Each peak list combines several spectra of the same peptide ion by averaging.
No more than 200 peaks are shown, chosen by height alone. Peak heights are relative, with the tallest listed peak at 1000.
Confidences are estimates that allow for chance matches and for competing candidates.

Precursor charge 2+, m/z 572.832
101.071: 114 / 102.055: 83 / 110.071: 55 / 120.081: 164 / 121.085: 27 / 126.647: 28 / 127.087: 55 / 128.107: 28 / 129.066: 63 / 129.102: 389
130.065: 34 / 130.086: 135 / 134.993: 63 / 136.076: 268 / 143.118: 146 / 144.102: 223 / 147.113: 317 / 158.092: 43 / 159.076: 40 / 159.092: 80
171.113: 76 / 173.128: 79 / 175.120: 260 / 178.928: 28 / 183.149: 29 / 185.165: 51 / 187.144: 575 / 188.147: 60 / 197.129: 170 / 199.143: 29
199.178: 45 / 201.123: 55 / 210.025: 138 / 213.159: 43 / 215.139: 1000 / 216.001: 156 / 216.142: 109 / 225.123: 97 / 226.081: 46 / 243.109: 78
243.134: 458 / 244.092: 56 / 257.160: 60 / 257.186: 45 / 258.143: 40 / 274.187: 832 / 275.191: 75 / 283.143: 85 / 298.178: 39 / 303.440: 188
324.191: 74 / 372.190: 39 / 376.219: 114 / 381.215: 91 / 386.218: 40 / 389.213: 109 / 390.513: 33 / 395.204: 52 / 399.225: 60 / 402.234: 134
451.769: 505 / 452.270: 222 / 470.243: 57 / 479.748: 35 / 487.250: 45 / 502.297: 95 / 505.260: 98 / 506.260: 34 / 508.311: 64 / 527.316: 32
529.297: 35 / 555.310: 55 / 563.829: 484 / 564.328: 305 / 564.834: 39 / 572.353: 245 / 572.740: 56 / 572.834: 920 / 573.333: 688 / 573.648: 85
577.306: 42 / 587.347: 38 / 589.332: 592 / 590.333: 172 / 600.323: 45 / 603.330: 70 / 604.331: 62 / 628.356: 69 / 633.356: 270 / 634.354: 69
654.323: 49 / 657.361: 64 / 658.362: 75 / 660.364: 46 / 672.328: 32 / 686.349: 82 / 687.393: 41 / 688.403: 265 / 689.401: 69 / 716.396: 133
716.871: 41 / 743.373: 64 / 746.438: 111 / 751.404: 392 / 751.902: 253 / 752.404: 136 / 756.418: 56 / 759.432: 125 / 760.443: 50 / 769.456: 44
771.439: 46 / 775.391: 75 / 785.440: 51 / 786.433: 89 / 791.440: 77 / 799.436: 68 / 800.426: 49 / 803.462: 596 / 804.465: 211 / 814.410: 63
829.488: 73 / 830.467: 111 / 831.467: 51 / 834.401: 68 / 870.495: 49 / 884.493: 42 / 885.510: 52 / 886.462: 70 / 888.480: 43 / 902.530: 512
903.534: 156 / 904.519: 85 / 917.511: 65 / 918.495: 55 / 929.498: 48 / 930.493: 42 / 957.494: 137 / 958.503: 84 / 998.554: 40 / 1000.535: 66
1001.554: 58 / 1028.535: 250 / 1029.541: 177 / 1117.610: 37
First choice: EIVGIKETQK
Posterior probability: 0.99
Modifications: none; Monoisotopic mass: 1143.6499 Da; Bond coverage: 9 of 9; Order taken from the database: none
Assignments:
a2: 215.139
prec++: 572.834
prec++ isotope: 573.333
y7: 803.462
y8: 902.530
y8++: 451.769
prec-H2O++: 563.829
b2: 243.134
y1-H2O: 129.102
y1: 147.113
prec-H2O++ isotope: 564.328
y5: 633.356
y8++ isotope: 452.270
y7 isotope: 804.465
y8 isotope: 903.534
y1-NH3: 130.086
y7++: 402.234
imm Q: 101.071
y3: 376.219
y6: 746.438
a2 isotope: 216.142
y4: 505.260
b2-H2O: 225.123
b4-H2O: 381.215
y7-NH3: 786.433
a1: 102.055
b3-H2O: 324.191
y5 isotope: 634.354
y9++: 508.311
b4: 399.225
y2-H2O: 257.160
y8-NH3: 885.510
b8: 870.495
y4-H2O: 487.250
y2-NH3: 258.143
b9: 998.554
prec-H2O++ 2nd isotope: 564.834
y4 isotope: 506.260

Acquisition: The sample was taken from Escherichia coli. Fragmentation method: HCD.